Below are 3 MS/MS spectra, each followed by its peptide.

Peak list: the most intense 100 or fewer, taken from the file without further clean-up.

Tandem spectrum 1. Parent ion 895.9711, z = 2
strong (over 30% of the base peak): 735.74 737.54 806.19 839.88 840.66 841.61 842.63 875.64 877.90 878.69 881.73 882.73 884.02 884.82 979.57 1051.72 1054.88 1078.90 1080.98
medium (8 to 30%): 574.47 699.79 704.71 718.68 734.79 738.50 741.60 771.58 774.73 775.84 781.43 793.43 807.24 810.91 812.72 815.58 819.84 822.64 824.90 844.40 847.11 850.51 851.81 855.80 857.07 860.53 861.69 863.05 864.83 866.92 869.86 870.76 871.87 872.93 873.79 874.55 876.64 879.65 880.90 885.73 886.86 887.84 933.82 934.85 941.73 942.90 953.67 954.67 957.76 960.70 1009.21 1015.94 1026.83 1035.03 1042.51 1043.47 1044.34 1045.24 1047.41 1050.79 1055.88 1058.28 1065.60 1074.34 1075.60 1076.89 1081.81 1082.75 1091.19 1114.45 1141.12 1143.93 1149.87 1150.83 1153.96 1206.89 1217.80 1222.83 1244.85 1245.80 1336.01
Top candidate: GVVLSGEVAEIYNADVR (confidence 0.90)
Annotated peaks: 574.47 y5, 737.54 y6, 738.50 y6+i, 741.60 b8, 812.72 b9, 850.51 y7, 941.73 b10, 979.57 y8, 1050.79 y9, 1054.88 b11, 1055.88 b11+i, 1149.87 y10, 1150.83 y10+i, 1217.80 b12

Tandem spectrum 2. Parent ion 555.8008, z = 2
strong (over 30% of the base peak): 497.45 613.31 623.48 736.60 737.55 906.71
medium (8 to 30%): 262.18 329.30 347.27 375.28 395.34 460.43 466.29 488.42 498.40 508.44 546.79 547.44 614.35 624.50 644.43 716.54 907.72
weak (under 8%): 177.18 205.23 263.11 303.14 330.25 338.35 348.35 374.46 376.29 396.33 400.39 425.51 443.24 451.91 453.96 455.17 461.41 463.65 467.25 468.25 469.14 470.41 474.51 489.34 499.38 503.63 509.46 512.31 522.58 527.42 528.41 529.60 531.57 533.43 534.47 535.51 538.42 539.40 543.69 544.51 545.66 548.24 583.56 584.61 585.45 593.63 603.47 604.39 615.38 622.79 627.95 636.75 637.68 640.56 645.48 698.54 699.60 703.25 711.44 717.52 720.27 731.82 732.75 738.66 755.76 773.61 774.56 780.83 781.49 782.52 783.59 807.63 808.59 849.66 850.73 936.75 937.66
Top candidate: GFGILDLGYR (confidence 0.99)
Annotated peaks: 177.18 a2, 205.23 b2, 262.18 b3, 338.35 y2, 347.27 a4, 375.28 b4, 376.29 b4+i, 395.34 y3, 396.33 y3+i, 460.43 a5, 470.41 b5-H2O, 488.42 b5, 489.34 b5+i, 508.44 y4, 509.46 y4+i, 546.79 precursor-H2O^2, 585.45 b6-H2O, 603.47 b6, 604.39 b6+i, 623.48 y5, 624.50 y5+i, 698.54 b7-H2O, 699.60 b7-H2O+i, 716.54 b7, 717.52 b7+i, 736.60 y6, 737.55 y6+i, 773.61 b8, 774.56 b8+i, 849.66 y7, 850.73 y7+i, 906.71 y8, 907.72 y8+i, 936.75 b9, 937.66 b9+i

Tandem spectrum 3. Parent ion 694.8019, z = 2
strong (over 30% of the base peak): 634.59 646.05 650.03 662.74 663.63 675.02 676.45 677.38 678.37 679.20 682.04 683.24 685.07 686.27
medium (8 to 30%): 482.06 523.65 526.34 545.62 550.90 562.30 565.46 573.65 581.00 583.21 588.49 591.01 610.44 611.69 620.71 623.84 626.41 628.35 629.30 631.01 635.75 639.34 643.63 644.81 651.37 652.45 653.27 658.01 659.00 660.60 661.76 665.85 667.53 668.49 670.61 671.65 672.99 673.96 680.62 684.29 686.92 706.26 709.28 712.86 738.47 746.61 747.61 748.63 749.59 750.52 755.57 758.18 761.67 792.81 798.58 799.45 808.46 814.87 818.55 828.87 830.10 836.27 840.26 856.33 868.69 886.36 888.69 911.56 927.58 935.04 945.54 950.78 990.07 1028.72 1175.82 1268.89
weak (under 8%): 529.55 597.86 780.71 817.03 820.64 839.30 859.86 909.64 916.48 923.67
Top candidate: NVM[+15.9949]TQM[+15.9949]ADAGYR (confidence 0.90)
Annotated peaks: 562.30 a5, 808.46 b7, 909.64 y8-H2O, 927.58 y8

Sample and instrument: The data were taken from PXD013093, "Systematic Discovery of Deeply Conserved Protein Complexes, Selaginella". Organism(s): Selaginella moellendorffii. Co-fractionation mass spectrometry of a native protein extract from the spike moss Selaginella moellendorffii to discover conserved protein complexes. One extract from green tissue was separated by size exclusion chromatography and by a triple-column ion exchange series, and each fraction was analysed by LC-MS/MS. Digestion enzyme: trypsin. Measured on Orbitrap Fusion Lumos. Expect fragment mass errors of up to 0.5 m/z.